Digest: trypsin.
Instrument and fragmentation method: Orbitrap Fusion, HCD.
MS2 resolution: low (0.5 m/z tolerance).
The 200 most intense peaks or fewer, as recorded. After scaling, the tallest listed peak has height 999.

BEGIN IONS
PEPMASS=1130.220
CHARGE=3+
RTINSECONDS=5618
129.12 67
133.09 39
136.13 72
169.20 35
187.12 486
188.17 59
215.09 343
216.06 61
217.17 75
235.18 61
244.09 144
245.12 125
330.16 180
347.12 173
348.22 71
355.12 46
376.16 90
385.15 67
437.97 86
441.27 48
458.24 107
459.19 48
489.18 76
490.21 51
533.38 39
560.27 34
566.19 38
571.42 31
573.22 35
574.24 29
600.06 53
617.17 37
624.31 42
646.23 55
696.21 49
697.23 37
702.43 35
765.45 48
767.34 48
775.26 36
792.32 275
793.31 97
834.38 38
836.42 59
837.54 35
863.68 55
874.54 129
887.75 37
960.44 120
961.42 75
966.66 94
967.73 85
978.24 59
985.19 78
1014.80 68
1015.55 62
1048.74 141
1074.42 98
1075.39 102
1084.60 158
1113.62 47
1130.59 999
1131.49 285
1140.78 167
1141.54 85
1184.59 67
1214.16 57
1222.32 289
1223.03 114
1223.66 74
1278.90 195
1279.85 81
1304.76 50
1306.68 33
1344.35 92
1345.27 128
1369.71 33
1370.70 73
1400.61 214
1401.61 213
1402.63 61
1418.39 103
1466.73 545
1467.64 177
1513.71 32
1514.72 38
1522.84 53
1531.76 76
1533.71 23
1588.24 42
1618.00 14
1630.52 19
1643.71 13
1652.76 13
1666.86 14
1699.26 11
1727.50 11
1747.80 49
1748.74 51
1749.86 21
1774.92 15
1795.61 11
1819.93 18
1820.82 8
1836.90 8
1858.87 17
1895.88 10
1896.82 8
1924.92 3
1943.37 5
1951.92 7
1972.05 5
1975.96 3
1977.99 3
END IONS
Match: TLDQPFMLYLAYNAPHLPNDNPAPEQYQK [secure]
Modifications: none | Formula: C155H226N38O46S | Calculated monoisotopic mass: 3387.6234 Da | Intensity explained: 38% | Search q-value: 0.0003 | Observed mass: 3387.638 Da | Order not shown by the fragments: T1-L2, P5-F6, L10-A11, Y12-A14, P15-H16, P18-D20, P22-A23, P24-E25, Q26-K29
Ions assigned: y4 566.19; y6 792.32; y8 960.44; y9 1074.42; y12 1400.61; y13 1513.71; y15 1747.80; y15++ 874.54; y18++ 1048.74; y20++ 1140.78; y21++ 1222.32; y22++ 1278.90; y23++ 1344.35; y27++ 1588.24; b2 215.09; b3 330.16; b4 458.24; b6 702.43; y1-H2O 129.12; y6-NH3 775.26; b16-NH3 1858.87; a2 187.12; y19-NH3++ or y19-H2O++ 1075.39; imm. Y 136.13; y6 isotope 793.31; y8 isotope 961.42; y12 isotope 1401.61; y15 isotope 1748.74